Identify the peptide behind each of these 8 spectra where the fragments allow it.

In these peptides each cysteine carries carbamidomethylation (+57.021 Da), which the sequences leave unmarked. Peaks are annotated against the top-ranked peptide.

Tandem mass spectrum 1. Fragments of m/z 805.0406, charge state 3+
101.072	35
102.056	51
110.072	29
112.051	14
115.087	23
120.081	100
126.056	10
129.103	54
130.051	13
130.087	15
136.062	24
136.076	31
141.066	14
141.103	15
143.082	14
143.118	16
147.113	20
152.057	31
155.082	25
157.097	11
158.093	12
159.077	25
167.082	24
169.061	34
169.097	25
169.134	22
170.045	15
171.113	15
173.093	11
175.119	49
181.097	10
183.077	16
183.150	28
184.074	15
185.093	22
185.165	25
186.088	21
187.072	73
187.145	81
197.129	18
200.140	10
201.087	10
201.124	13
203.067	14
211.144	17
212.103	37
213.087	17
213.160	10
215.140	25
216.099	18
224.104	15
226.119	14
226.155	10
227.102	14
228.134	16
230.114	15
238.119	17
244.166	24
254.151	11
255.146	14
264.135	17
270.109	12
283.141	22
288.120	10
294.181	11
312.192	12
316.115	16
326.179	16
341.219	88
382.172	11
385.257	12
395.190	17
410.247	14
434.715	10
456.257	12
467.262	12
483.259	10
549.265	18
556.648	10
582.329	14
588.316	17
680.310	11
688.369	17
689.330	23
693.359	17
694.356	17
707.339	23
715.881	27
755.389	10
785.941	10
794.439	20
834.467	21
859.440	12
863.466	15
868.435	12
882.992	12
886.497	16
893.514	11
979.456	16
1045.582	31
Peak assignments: 147.113 (y1) | 244.166 (y2) | 341.219 (y3) | 171.113 (y3++) | 680.310 (y6) | 979.456 (y9) | 130.051 (b1) | 187.072 (b2) | 316.115 (b3) | 755.389 (b7) | 129.103 (y1-H2O) | 130.087 (y1-NH3) | 226.155 (y2-H2O) | 582.329 (y6-H3PO4) | 169.061 (b2-H2O) | 102.056 (a1) | 159.077 (a2) | 288.120 (a3) | 294.181 (internal PLT-H2O) | 312.192 (internal PLT) | 101.072 (Imm-Q)
Candidates, best first:
  [Acetyl]-SGEPLTKVDS[Phospho]AVQGLEATS[Phospho]PPK (likely, 80%)

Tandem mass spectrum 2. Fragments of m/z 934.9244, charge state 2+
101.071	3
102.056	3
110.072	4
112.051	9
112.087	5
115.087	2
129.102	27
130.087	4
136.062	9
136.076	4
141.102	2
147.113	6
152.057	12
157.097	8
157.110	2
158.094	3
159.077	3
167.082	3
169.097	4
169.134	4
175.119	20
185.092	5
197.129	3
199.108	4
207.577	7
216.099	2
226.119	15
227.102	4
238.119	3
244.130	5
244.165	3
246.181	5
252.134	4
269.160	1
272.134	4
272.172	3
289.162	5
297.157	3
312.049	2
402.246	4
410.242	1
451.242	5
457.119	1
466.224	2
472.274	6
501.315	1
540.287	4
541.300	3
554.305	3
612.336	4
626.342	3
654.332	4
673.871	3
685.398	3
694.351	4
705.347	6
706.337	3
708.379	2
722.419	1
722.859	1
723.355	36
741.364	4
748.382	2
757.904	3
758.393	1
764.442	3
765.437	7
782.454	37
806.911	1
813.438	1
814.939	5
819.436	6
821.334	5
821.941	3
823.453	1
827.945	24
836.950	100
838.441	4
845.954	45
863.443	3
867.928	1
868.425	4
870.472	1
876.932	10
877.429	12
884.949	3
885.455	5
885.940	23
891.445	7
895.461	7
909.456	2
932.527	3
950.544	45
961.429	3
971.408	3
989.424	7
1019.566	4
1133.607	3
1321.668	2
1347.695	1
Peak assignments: 175.119 (y1) | 289.162 (y2) | 402.246 (y3) | 501.315 (y4) | 685.398 (y6) | 782.454 (y7) | 950.544 (y9) | 694.351 (y12++) | 722.859 (y13++) | 159.077 (b2) | 157.110 (y1-H2O) | 158.094 (y1-NH3) | 272.134 (y2-NH3) | 764.442 (y7-H2O) | 932.527 (y9-H2O) | 1019.566 (y10-H3PO4) | 1133.607 (y11-H3PO4) | 673.871 (y13-H3PO4++) | 806.911 (y15-H3PO4++) | 540.287 (b6-H3PO4) | 654.332 (b7-H3PO4) | 821.334 (b8-H3PO4) | 989.424 (b10-H3PO4) | 885.940 (p-H3PO4++) | 112.087 (Imm-R-NH3)
Candidates, best first:
  GTVS[Phospho]GRNS[Phospho]PAPPSVLNR (very likely, 90%)
  GT[Phospho]VSGRNS[Phospho]PAPPSVLNR (long shot, 10%)
Same sequence; the site is what is uncertain.
Formula: C71H123N25O30P2

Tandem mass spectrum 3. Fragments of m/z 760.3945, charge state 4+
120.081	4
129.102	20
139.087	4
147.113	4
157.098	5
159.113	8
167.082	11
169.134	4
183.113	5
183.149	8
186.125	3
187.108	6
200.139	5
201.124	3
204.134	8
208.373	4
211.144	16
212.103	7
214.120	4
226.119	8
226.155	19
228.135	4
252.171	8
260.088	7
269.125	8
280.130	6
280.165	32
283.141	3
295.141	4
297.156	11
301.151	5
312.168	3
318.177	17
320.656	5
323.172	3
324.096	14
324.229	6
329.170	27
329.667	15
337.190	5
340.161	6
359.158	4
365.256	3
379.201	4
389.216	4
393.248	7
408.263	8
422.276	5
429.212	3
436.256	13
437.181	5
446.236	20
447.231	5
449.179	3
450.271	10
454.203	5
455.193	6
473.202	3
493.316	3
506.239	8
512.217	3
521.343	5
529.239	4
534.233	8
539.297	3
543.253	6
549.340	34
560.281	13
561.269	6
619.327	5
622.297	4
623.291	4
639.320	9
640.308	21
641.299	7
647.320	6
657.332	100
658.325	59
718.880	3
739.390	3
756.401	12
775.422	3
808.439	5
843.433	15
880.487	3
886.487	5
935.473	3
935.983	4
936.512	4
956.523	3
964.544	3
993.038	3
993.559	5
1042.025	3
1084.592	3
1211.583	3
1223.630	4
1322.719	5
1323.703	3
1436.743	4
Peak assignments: 147.113 (y1) | 204.134 (y2) | 318.177 (y3) | 389.216 (y4) | 446.236 (y5) | 560.281 (y6) | 657.332 (y7) | 329.170 (y7++) | 756.401 (y8) | 843.433 (y9) | 956.523 (y10) | 157.098 (b2) | 324.096 (b3) | 534.233 (b5) | 647.320 (b6) | 935.473 (b18++) | 1042.025 (b20++) | 186.125 (y2-H2O) | 187.108 (y2-NH3) | 301.151 (y3-NH3) | 429.212 (y5-NH3) | 543.253 (y6-NH3) | 640.308 (y7-NH3) | 320.656 (y7-NH3++) | 139.087 (b2-H2O) | 226.119 (b3-H3PO4) | 323.172 (b4-H3PO4) | 436.256 (b5-H3PO4) | 549.340 (b6-H3PO4) | 886.487 (b18-H3PO4++) | 993.038 (b20-H3PO4++) | 129.102 (a2) | 506.239 (a5) | 619.327 (a6) | 183.113 (internal LS-H2O) | 183.149 (internal PI-CO) | 200.139 (internal NL-CO) | 201.124 (internal LS) | 211.144 (internal PI) | 212.103 (internal PN) | 214.120 (internal VN) | 226.155 (internal PK) | 228.135 (internal NL) | 260.088 (internal SGD) | 269.125 (internal PNG) | 324.229 (internal PII) | 340.161 (internal PNGA) | 359.158 (internal VSGD) | 422.276 (internal PKPV) | 454.203 (internal PNGAN) | 493.316 (internal PKPVA) | 935.983 (b18++ 13C)
Candidates, best first:
  VGS[Phospho]PIIPKPVADKEVSGDVNLSVPNGANGK (near certain, 99%)
Formula: C129H217N36O46P

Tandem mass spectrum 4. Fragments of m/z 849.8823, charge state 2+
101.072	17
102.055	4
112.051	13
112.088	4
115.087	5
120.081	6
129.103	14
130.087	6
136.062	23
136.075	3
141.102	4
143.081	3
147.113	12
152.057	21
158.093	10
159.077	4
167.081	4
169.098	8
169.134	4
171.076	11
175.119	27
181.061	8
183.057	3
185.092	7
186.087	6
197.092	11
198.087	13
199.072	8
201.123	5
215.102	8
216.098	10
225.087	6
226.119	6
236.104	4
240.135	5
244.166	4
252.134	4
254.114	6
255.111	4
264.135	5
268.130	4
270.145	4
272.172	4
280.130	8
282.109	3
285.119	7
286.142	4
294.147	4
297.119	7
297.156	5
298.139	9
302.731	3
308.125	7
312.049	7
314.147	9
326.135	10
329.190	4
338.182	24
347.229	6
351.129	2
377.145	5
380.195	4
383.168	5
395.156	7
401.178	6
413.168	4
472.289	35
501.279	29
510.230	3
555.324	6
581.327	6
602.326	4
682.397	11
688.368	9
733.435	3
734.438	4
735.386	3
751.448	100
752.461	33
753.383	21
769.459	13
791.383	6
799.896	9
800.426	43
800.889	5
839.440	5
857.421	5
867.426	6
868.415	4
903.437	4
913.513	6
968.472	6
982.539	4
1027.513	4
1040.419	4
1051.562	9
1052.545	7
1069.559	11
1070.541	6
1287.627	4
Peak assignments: 175.119 (y1) | 501.279 (y4) | 602.326 (y5) | 800.426 (y7) | 913.513 (y8) | 186.087 (b2) | 314.147 (b3) | 401.178 (b4) | 982.539 (y9-H2O) | 1069.559 (y10-H3PO4) | 1287.627 (y12-H3PO4) | 297.119 (b3-NH3) | 383.168 (b4-H2O) | 158.093 (a2) | 800.889 (p-H3PO4++) | 101.072 (Imm-Q) | 112.088 (Imm-R-NH3)
Candidates, best first:
  NAQSMS[Phospho]SLPTTPTQR (toss-up, 55%)
  NAQSMSS[Phospho]LPTTPTQR (toss-up, 40%)
Same sequence; the site is what is uncertain.

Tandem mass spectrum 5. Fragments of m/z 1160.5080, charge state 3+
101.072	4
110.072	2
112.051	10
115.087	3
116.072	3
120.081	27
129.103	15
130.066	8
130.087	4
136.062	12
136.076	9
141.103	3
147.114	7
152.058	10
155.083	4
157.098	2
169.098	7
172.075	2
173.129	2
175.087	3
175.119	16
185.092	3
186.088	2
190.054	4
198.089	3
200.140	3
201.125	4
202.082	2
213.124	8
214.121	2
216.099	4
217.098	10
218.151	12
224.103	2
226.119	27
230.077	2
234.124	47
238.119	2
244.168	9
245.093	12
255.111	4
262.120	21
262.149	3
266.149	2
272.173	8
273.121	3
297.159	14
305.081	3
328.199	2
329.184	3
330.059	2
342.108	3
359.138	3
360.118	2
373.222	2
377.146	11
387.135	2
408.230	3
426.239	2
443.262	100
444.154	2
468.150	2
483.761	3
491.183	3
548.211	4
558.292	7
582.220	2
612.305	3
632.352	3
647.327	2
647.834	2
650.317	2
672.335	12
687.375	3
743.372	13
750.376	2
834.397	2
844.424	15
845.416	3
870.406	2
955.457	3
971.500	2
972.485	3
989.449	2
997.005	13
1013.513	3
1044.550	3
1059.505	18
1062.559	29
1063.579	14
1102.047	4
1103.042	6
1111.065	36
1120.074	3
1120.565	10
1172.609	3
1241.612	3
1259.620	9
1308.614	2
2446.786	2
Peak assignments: 147.114 (y1) | 218.151 (y2) | 443.262 (y4) | 558.292 (y5) | 672.335 (y6) | 743.372 (y7) | 844.424 (y8) | 972.485 (y9) | 1059.505 (y10) | 1172.609 (y11) | 1259.620 (y12) | 834.397 (y15++) | 262.120 (b2) | 377.146 (b3) | 491.183 (b4) | 548.211 (b5) | 129.103 (y1-H2O) | 130.087 (y1-NH3) | 200.140 (y2-H2O) | 201.125 (y2-NH3) | 328.199 (y3-H2O) | 329.184 (y3-NH3) | 426.239 (y4-NH3) | 955.457 (y9-NH3) | 1241.612 (y12-H2O) | 245.093 (b2-NH3) | 359.138 (b3-H2O) | 360.118 (b3-NH3) | 234.124 (a2) | 155.083 (internal GP) | 157.098 (internal PS-CO) | 185.092 (internal PS) | 186.088 (internal GQ) | 198.089 (internal SQ-H2O) | 202.082 (internal SN) | 216.099 (internal SQ) | 226.119 (internal PQ) | 230.077 (internal DN) | 255.111 (internal SGQ-H2O) | 273.121 (internal SGQ) | 297.159 (internal PQA) | 101.072 (Imm-Q) | 110.072 (Imm-H) | 120.081 (Imm-F)
Candidates, best first:
  NFDNGPSGSNEGHQNLSGQS[Phospho]ISLSQTANDPQAK (toss-up, 50%)
  NFDNGPSGSNEGHQNLS[Phospho]GQSISLSQTANDPQAK (long shot, 30%)
  NFDNGPS[Phospho]GSNEGHQNLSGQSISLSQTANDPQAK (long shot, 5%)
  NFDNGPSGS[Phospho]NEGHQNLSGQSISLSQTANDPQAK (long shot, 5%)
Same sequence; the site is what is uncertain.

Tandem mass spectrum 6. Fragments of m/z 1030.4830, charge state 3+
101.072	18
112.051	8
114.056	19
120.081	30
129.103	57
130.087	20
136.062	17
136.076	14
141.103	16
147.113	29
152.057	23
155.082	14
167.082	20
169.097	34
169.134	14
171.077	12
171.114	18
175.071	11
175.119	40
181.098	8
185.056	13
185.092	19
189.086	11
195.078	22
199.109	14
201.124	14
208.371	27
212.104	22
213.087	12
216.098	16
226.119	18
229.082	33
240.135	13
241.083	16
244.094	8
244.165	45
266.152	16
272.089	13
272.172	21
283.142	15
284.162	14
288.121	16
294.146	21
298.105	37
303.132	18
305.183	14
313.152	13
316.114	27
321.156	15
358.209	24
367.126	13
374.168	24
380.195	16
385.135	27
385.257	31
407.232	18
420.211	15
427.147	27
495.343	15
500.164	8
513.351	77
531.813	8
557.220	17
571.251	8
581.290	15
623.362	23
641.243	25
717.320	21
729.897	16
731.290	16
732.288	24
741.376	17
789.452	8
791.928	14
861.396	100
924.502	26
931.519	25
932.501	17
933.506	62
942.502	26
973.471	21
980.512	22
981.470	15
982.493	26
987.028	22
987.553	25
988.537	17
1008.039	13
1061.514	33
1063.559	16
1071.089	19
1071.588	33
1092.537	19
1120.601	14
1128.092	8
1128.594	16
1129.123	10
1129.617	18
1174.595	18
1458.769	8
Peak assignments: 147.113 (y1) | 305.183 (y3) | 420.211 (y4) | 861.396 (y8) | 1061.514 (y10) | 1174.595 (y11) | 791.928 (y15++) | 189.086 (b2) | 303.132 (b3) | 374.168 (b4) | 717.320 (b7) | 129.103 (y1-H2O) | 130.087 (y1-NH3) | 201.124 (y2-NH3) | 171.077 (b2-H2O) | 571.251 (b6-H2O) | 101.072 (Imm-Q)
Candidates, best first:
  STNASQQPTPGPSSS[Phospho]PPTLLSLPSQEDSAK (long shot, 35%)
  STNASQQPT[Phospho]PGPSSSPPTLLSLPSQEDSAK (long shot, 30%)
  STNASQQPTPGPS[Phospho]SSPPTLLSLPSQEDSAK (long shot, 10%)
  STNASQQPTPGPSS[Phospho]SPPTLLSLPSQEDSAK (long shot, 10%)
Same sequence; the site is what is uncertain.

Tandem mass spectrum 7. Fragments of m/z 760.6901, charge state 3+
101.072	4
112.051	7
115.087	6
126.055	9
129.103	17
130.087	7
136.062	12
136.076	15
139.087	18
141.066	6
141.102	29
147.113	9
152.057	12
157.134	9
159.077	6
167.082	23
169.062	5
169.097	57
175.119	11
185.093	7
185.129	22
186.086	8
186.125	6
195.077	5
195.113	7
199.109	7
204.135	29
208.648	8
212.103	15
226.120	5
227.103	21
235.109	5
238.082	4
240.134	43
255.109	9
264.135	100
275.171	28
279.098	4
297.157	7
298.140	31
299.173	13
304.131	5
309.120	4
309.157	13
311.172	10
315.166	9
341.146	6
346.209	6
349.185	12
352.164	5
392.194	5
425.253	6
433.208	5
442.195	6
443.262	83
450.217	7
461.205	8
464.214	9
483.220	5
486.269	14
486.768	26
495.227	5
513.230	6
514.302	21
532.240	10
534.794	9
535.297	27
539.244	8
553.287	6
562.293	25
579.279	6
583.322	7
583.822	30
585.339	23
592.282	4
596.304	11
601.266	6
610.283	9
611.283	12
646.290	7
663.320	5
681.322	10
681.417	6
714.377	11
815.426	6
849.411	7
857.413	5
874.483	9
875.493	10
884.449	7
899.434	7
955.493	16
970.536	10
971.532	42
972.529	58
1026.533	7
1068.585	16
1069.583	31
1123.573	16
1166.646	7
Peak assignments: 147.113 (y1) | 204.135 (y2) | 275.171 (y3) | 346.209 (y4) | 443.262 (y5) | 514.302 (y6) | 585.339 (y7) | 714.377 (y8) | 815.426 (y9) | 611.283 (y13++) | 185.129 (b2) | 299.173 (b3) | 596.304 (b6) | 129.103 (y1-H2O) | 130.087 (y1-NH3) | 186.125 (y2-H2O) | 349.185 (y8-NH3++) | 884.449 (y10-H3PO4) | 955.493 (y11-H3PO4) | 1026.533 (y12-H3PO4) | 1123.573 (y13-H3PO4) | 562.293 (y13-H3PO4++) | 579.279 (b6-NH3) | 899.434 (b9-H2O) | 157.134 (a2) | 240.134 (internal AAP) | 297.157 (internal PAAG) | 298.140 (internal PEA) | 311.172 (internal AAPA) | 341.146 (internal NPE) | 461.205 (internal PEAY) | 532.240 (internal PEAYA) | 136.076 (Imm-Y)
Candidates, best first:
  IANPEAYASAAPAAS[Phospho]TEAAPAAGK (near certain, 98%)
Formula: C95H151N26O37P

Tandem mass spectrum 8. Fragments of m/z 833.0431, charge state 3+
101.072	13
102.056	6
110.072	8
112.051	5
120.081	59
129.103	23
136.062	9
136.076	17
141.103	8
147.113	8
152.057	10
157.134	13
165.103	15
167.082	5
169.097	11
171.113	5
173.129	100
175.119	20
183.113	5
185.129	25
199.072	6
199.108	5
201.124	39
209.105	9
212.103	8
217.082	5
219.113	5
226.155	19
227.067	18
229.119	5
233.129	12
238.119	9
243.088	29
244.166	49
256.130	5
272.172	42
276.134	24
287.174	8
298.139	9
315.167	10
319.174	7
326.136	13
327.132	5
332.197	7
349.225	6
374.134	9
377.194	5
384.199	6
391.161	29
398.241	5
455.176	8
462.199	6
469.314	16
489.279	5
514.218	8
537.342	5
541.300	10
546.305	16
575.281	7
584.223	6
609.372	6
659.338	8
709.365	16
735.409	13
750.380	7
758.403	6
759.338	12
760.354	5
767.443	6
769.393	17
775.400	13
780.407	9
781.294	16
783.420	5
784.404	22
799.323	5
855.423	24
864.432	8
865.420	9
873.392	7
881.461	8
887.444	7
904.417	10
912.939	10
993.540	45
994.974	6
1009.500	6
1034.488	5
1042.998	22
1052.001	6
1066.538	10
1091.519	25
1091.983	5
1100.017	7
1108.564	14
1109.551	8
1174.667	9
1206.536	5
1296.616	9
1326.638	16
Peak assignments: 175.119 (y1) | 319.174 (y3) | 489.279 (y5) | 546.305 (y6) | 709.365 (y7) | 780.407 (y8) | 881.461 (y9) | 1009.500 (y11) | 1066.538 (y12) | 1326.638 (y14) | 904.417 (y18++) | 1091.983 (y21++) | 201.124 (b2) | 315.167 (b3) | 575.281 (b5) | 864.432 (y9-NH3) | 855.423 (y18-H3PO4++) | 912.939 (y19-H3PO4++) | 1042.998 (y21-H3PO4++) | 1100.017 (y22-H3PO4++) | 183.113 (b2-H2O) | 298.139 (b3-NH3) | 173.129 (a2) | 287.174 (a3) | 136.076 (Imm-Y)
Candidates, best first:
  TVNPYDGSRT[Phospho]PYGGATAYGGIGSR (likely, 70%)
  TVNPYDGS[Phospho]RTPYGGATAYGGIGSR (long shot, 25%)
Same sequence; the site is what is uncertain.

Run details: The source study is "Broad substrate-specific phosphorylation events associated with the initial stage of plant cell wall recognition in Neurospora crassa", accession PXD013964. organism=Neurospora crassa. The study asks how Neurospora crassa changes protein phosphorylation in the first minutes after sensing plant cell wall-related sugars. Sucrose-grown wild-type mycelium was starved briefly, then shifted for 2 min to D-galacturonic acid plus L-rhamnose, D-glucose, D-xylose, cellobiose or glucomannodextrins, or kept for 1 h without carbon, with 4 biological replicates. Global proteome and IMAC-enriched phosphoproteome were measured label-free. Proteolytic enzyme: trypsin. Tandem mass spectra were obtained on Q Exactive.